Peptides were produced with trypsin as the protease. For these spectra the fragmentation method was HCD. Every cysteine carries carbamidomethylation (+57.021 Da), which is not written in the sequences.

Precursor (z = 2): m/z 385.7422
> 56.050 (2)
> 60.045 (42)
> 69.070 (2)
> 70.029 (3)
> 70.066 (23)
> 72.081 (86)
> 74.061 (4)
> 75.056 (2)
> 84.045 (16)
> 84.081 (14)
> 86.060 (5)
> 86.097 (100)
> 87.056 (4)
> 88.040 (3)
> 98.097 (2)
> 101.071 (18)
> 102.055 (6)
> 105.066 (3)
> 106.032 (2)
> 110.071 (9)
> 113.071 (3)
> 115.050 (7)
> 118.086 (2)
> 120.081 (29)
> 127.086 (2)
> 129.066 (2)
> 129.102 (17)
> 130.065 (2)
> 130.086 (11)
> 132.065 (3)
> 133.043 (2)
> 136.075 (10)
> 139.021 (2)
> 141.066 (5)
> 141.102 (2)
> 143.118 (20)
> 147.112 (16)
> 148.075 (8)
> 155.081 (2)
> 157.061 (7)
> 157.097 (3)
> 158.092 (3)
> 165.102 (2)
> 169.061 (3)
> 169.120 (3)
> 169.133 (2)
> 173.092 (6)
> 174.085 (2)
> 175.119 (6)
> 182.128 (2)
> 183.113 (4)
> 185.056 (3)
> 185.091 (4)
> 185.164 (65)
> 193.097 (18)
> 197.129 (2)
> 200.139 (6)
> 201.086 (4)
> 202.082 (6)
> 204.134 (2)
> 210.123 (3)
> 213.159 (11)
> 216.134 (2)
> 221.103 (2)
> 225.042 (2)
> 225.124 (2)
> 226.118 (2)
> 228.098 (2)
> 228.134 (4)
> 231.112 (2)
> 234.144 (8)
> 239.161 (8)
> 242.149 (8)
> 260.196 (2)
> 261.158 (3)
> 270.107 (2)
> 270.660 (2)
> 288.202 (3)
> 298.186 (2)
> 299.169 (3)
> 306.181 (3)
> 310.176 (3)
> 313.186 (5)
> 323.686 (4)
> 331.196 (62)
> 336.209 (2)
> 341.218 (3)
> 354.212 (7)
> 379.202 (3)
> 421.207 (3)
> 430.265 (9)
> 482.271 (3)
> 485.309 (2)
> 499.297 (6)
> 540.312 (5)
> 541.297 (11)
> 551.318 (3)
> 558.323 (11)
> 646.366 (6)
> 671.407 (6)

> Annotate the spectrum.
{"147.112": "y1 +K", "234.144": "y2 +S", "331.196": "y3 +P", "430.265": "y4 +V", "558.323": "y5 +Q", "671.407": "y6 +I", "336.209": "y6 2+", "213.159": "b2 +VI", "341.218": "b3 +Q", "129.102": "y1-H2O", "130.086": "y1-NH3", "216.134": "y2-H2O", "313.186": "y3-H2O", "540.312": "y5-H2O", "541.297": "y5-NH3", "270.660": "y5-H2O 2+", "185.164": "a2", "157.097": "int. PS-CO", "169.133": "int. VP-CO", "185.091": "int. PS", "197.129": "int. VP", "200.139": "int. QV-CO", "228.134": "int. QV", "242.149": "int. IQ", "60.045": "immonium S", "70.066": "immonium P", "72.081": "immonium V", "84.045": "immonium Q-NH3", "84.081": "immonium K-NH3", "86.097": "immonium L/I", "101.071": "immonium Q"}

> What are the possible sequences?
VIQVPSK - secure